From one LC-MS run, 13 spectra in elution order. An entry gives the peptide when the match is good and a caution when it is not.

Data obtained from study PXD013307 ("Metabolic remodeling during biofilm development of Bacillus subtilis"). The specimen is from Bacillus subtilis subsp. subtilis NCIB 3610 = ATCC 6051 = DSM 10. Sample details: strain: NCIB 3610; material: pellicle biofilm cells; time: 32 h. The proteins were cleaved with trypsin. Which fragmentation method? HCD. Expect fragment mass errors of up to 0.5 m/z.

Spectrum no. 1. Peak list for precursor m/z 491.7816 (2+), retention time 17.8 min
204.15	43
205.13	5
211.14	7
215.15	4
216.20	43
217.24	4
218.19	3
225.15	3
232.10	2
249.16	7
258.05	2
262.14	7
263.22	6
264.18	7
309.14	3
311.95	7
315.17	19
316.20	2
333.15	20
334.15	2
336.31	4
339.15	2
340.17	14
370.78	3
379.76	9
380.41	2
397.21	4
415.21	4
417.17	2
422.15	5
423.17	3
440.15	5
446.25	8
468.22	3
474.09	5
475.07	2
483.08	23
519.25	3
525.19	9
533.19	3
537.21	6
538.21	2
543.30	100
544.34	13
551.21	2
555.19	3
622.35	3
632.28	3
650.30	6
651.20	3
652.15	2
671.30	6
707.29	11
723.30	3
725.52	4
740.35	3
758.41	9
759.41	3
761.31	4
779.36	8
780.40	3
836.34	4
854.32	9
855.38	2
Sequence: no peptide assigned

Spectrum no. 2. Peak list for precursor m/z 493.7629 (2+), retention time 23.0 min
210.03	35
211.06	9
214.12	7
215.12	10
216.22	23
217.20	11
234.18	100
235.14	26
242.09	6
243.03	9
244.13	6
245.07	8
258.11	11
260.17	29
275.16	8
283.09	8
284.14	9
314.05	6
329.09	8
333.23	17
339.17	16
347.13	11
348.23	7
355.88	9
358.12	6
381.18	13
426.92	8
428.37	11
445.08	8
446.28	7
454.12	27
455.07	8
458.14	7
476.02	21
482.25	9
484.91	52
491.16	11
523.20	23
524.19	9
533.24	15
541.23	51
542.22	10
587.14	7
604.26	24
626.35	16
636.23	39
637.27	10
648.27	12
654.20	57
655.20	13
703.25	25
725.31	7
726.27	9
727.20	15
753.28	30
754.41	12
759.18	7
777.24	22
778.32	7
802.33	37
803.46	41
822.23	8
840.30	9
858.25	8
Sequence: QVE[Dehydrated]DSLVSK (more likely than not, 80%); or anything else (less likely, 20%)
Identified fragments: 234.18 = y(2); 333.23 = y(3); 533.24 = y(5); 648.27 = y(6); 759.18 = y(7); 858.25 = y(8); 339.17 = b(3); 454.12 = b(4); 541.23 = b(5); 654.20 = b(6); 753.28 = b(7); 840.30 = b(8); 210.03 = b(2)-H2O; 523.20 = b(5)-H2O; 636.23 = b(6)-H2O; 822.23 = b(8)-H2O; 725.31 = a(7); 484.91 = p-H2O^2+; 455.07 = b(4) 13C; 542.22 = b(5) 13C; 655.20 = b(6) 13C; 754.41 = b(7) 13C

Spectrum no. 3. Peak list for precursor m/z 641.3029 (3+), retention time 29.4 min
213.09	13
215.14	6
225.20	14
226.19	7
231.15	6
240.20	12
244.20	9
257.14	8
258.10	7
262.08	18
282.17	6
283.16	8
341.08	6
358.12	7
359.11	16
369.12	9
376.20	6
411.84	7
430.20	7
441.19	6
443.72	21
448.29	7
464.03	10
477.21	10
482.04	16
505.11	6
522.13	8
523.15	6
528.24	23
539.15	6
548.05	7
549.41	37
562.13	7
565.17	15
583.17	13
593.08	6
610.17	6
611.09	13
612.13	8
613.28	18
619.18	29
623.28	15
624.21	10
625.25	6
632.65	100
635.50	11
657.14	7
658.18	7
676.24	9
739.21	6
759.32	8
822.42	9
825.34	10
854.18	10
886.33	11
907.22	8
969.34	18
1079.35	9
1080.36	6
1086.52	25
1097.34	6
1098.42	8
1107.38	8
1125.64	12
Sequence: HSGSITLEKN[Deamidated]DQYWDK (highly likely, 95%)
PTMs: deamidation on N10 | Molecular formula: C84H124N22O30 | Monoisotopic mass: 1920.8854 Da | Species: Bacillus subtilis
Identified fragments: 262.08 = y(2); 448.29 = y(3); 611.09 = y(4); 739.21 = y(5); 854.18 = y(6); 969.34 = y(7); 1097.34 = y(8); 549.41 = y(8)^2+; 282.17 = b(3); 369.12 = b(4); 482.04 = b(5); 583.17 = b(6); 825.34 = b(8); 477.21 = b(9)^2+; 430.20 = y(3)-H2O; 593.08 = y(4)-H2O; 464.03 = b(5)-H2O; 565.17 = b(6)-H2O; 341.08 = a(4); 635.50 = p-H2O^3+

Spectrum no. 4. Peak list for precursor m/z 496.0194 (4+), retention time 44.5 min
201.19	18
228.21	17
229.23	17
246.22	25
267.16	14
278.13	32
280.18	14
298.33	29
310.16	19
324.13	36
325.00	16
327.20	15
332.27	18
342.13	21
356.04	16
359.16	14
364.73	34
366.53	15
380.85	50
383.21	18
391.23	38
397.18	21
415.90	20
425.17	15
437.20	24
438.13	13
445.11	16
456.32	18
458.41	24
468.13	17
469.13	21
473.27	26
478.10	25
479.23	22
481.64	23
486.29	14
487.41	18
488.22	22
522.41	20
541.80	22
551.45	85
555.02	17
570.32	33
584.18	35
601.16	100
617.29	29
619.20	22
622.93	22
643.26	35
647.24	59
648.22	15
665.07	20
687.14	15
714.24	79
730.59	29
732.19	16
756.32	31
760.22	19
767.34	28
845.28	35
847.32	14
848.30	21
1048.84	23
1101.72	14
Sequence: DAHADHIILDINT[Dehydrated]PGGLVK (highly likely, 90%)
PTMs: dehydration on T13 | Molecular formula: C88H141N25O27 | Monoisotopic mass: 1980.0429 Da | Species: Bacillus subtilis
Identified fragments: 246.22 = y(2); 359.16 = y(3); 473.27 = y(5); 570.32 = y(6); 327.20 = y(7)^2+; 767.34 = y(8); 555.02 = y(11)^2+; 324.13 = b(3); 647.24 = b(6); 760.22 = b(7); 380.85 = b(7)^2+; 437.20 = b(8)^2+; 551.45 = b(10)^2+; 665.07 = b(12)^2+; 619.20 = a(6); 648.22 = b(6) 13C

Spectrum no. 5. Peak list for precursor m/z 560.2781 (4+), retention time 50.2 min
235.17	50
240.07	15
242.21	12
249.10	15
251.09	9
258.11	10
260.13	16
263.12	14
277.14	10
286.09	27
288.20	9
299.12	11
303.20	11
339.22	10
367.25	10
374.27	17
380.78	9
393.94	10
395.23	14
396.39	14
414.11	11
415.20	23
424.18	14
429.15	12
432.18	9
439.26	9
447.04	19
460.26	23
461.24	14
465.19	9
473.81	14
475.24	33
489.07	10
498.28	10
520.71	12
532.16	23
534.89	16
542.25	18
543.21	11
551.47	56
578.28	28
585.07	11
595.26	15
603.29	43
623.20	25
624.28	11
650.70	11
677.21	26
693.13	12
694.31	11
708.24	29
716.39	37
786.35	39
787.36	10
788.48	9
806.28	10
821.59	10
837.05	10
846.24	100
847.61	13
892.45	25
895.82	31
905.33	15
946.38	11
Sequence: DGLYVN[Deamidated]GMHHDLVYYSLLK (highly likely, 95%)
PTMs: deamidation on N6 | Molecular formula: C103H152N24O30S | Monoisotopic mass: 2237.0827 Da | Species: Bacillus subtilis
Identified fragments: 260.13 = y(2); 460.26 = y(4); 786.35 = y(6); 846.24 = y(14)^2+; 895.82 = y(15)^2+; 286.09 = b(3); 677.21 = b(12)^2+; 258.11 = a(3); 787.36 = y(6) 13C

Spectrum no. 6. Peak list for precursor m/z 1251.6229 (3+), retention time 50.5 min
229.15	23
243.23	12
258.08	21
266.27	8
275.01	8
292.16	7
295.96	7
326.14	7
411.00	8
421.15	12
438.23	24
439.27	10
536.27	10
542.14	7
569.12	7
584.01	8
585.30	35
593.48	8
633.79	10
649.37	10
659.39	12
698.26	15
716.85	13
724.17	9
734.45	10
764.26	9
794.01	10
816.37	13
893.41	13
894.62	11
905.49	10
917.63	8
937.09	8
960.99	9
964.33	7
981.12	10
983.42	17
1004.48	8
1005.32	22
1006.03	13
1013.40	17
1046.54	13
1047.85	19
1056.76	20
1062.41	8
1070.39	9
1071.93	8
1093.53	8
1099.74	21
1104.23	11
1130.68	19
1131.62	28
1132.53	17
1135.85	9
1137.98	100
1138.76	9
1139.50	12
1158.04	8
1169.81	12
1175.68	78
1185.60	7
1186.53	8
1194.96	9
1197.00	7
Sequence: IDIPSEHTSLHDSLIEMGFHKDDEPPILFYQK selected as M+1 (almost certain, 98%)
PTMs: none | Molecular formula: C170H255N41O53S | Monoisotopic mass: 3750.8240 Da | Species: Bacillus subtilis
Identified fragments: 438.23 = y(3); 585.30 = y(4); 698.26 = y(5); 917.63 = y(15)^2+; 1104.23 = y(18)^2+; 1137.98 = y(29)^3+; 1175.68 = y(30)^3+; 229.15 = b(2); 893.41 = b(8); 1093.53 = b(10); 716.85 = b(13)^2+; 1130.68 = b(20)^2+; 1185.60 = b(21)-H2O^2+; 421.15 = b(4)-H2O or y(3)-NH3

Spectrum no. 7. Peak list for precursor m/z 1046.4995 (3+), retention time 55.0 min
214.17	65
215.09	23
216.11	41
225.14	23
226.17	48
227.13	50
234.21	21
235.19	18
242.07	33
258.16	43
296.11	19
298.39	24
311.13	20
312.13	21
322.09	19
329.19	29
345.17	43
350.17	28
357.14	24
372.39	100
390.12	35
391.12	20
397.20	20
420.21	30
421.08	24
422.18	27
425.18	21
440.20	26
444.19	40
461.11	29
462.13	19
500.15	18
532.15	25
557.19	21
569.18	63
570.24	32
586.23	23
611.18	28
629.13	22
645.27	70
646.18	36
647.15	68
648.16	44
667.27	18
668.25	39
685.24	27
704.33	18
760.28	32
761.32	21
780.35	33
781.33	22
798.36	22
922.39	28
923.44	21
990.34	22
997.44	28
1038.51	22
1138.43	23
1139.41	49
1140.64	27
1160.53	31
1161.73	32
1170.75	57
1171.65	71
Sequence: QLSQEVIPEYAADYMFITDYN[Deamidated]PKGESK (highly likely, 85%); or anything else (less likely, 15%)
PTMs: deamidation on N21 | Molecular formula: C141H209N31O48S | Monoisotopic mass: 3136.4587 Da | Species: Bacillus subtilis
Identified fragments: 234.21 = y(2); 420.21 = y(4); 645.27 = y(6); 760.28 = y(7); 1038.51 = y(9); 1139.41 = y(10); 1170.75 = y(20)^2+; 242.07 = b(2); 329.19 = b(3); 586.23 = b(5); 685.24 = b(6); 798.36 = b(7); 225.14 = b(2)-NH3; 311.13 = b(3)-H2O; 312.13 = b(3)-NH3; 440.20 = b(4)-NH3; 569.18 = b(5)-NH3; 667.27 = b(6)-H2O; 668.25 = b(6)-NH3; 780.35 = b(7)-H2O; 214.17 = a(2); 570.24 = b(5)-NH3 13C; 646.18 = y(6) 13C

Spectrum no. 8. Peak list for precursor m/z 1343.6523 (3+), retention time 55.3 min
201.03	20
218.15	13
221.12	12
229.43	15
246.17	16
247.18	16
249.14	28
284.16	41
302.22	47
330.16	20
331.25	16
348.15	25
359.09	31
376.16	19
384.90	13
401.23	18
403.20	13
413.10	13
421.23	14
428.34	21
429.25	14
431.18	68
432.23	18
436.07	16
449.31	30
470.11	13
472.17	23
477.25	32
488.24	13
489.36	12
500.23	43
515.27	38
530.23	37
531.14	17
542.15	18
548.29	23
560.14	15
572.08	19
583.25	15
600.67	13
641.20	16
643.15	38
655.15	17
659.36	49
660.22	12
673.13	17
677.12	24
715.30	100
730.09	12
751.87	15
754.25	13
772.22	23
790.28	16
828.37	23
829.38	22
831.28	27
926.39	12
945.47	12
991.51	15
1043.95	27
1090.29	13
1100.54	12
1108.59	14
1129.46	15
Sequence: TVTFVELPDGDEESYTIVGSAEADPFEGKISNDSPIAK selected as M+1 (highly likely, 90%)
PTMs: none | Molecular formula: C177H271N41O66 | Monoisotopic mass: 4026.9110 Da | Species: Bacillus subtilis
Identified fragments: 218.15 = y(2); 428.34 = y(4); 515.27 = y(5); 831.28 = y(8); 1129.46 = y(11); 201.03 = b(2); 302.22 = b(3); 449.31 = b(4); 548.29 = b(5); 790.28 = b(7); 926.39 = y(9)-H2O; 284.16 = b(3)-H2O; 431.18 = b(4)-H2O; 530.23 = b(5)-H2O or b(10)^2+; 659.36 = y(19)^3+ or b(6)-H2O; 432.23 = b(4)-H2O 13C

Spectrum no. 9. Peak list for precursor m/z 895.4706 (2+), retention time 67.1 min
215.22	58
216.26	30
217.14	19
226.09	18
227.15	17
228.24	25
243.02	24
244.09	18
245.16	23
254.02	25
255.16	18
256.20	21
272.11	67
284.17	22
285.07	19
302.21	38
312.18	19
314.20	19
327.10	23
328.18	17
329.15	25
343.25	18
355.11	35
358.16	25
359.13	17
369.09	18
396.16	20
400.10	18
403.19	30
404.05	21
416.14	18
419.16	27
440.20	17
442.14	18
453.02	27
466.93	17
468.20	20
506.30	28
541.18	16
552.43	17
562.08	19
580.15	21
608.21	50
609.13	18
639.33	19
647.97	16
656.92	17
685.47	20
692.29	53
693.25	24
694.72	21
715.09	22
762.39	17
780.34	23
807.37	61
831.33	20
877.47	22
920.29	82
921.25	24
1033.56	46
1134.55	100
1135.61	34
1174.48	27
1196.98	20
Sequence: GMLTGPVTILN[Deamidated]WSFPR (almost certain, 98%)
PTMs: deamidation on N11 | Molecular formula: C83H128N20O22S | Monoisotopic mass: 1788.9233 Da | Species: Bacillus subtilis
Identified fragments: 272.11 = y(2); 419.16 = y(3); 506.30 = y(4); 692.29 = y(5); 807.37 = y(6); 920.29 = y(7); 1033.56 = y(8); 1134.55 = y(9); 302.21 = b(3); 403.19 = b(4); 284.17 = b(3)-H2O; 442.14 = b(5)-H2O; 693.25 = y(5) 13C; 921.25 = y(7) 13C; 1135.61 = y(9) 13C

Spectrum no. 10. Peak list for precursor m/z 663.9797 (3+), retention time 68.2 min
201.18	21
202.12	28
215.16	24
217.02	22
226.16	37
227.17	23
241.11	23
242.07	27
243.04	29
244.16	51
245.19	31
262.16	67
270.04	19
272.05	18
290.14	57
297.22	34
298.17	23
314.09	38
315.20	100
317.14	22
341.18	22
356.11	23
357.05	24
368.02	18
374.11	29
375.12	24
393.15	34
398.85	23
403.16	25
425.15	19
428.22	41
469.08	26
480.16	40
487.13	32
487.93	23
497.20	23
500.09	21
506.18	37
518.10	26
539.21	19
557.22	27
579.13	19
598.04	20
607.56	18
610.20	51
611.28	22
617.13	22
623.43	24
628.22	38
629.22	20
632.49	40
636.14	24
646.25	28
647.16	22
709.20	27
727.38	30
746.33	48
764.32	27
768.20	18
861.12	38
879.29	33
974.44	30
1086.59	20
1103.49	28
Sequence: no confident match

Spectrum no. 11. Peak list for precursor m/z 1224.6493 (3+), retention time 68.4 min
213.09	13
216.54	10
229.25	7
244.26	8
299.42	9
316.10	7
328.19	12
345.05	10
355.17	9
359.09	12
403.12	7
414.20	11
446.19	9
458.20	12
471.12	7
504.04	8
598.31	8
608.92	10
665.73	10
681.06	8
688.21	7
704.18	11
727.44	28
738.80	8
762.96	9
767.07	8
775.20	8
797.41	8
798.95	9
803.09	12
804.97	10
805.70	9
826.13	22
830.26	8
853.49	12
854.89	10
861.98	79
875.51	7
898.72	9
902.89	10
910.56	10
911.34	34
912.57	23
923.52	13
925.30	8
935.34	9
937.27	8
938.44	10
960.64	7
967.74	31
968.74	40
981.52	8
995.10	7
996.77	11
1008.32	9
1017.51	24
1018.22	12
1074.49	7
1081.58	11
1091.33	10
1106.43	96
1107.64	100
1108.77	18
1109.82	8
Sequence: TNELIRPPIC[Carbamidomethyl]NVDQAVLVFSAVQPSFSTALLDR selected as M+1 (about even, 40%); or TNELIRPPIC[Carbamidomethyl]N[Deamidated]VDQAVLVFSAVQPSFSTALLDR (less likely, 20%); or TNELIRPPIC[Carbamidomethyl]NVDQ[Deamidated]AVLVFSAVQPSFSTALLDR (less likely, 20%); or anything else (less likely, 20%)
Species: Bacillus subtilis
Identified fragments (first sequence): 403.12 = y(3); 688.21 = y(6); 775.20 = y(7); 1106.43 = y(10); 345.05 = b(3); 458.20 = b(4); 727.44 = b(6); 826.13 = b(14)^2+; 911.34 = b(16)^2+; 967.74 = b(17)^2+; 1081.58 = b(19)-H2O^2+; 1017.51 = b(9)-NH3 or b(18)^2+

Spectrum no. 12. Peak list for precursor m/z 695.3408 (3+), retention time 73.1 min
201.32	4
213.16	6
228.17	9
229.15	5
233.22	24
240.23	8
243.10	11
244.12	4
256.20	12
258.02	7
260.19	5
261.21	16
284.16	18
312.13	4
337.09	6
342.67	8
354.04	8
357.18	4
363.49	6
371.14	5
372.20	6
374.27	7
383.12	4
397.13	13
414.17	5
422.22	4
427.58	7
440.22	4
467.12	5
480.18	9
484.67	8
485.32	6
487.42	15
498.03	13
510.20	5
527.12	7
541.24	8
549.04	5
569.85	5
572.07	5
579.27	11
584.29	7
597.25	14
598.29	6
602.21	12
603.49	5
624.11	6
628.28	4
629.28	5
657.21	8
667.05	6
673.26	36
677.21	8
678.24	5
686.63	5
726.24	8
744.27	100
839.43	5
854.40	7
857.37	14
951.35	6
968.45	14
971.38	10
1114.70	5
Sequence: TSVHRM[Oxidation]VSSLEEMGFLSR selected as M+2 (highly likely, 90%)
PTMs: oxidation on M6 | Molecular formula: C87H144N26O29S2 | Monoisotopic mass: 2081.0034 Da | Species: Bacillus subtilis
Identified fragments: 579.27 = y(5); 839.43 = y(7); 968.45 = y(8); 484.67 = y(8)^2+; 541.24 = y(9)^2+; 628.28 = y(11)^2+; 1114.70 = b(10); 854.40 = b(15)^2+; 357.18 = y(3)-H2O; 744.27 = b(13)-NH3^2+; 260.19 = a(3); 397.13 = a(4)

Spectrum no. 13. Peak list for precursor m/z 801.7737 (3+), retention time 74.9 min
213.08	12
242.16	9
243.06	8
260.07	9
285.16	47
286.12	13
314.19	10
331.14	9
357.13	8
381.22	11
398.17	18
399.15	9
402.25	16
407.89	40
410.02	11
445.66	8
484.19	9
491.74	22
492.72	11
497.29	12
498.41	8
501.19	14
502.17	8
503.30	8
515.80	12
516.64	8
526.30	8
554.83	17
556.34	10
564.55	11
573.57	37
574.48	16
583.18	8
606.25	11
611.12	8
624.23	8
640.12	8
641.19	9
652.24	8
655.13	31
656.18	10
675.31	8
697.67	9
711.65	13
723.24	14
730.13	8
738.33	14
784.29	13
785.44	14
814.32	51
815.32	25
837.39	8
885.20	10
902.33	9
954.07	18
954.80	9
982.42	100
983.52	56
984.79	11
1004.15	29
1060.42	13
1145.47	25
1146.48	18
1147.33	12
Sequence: GVQLVLDAVLDYLPAPTDVAAIK, carrying a sodium ion in place of a proton (+21.982 Da) at an undetermined site (highly likely, 90%)
Species: Bacillus subtilis
Identified fragments: 260.07 = y(2); 331.14 = y(3); 402.25 = y(4); 501.19 = y(5); 814.32 = y(8); 407.89 = y(8)^2+; 982.42 = y(10); 491.74 = y(10)^2+; 954.07 = y(18)^2+; 285.16 = b(3); 398.17 = b(4); 497.29 = b(5); 1145.47 = b(11); 573.57 = b(11)^2+; 655.13 = b(12)^2+; 484.19 = y(5)-NH3; 815.32 = y(8) 13C; 983.52 = y(10) 13C; 1146.48 = b(11) 13C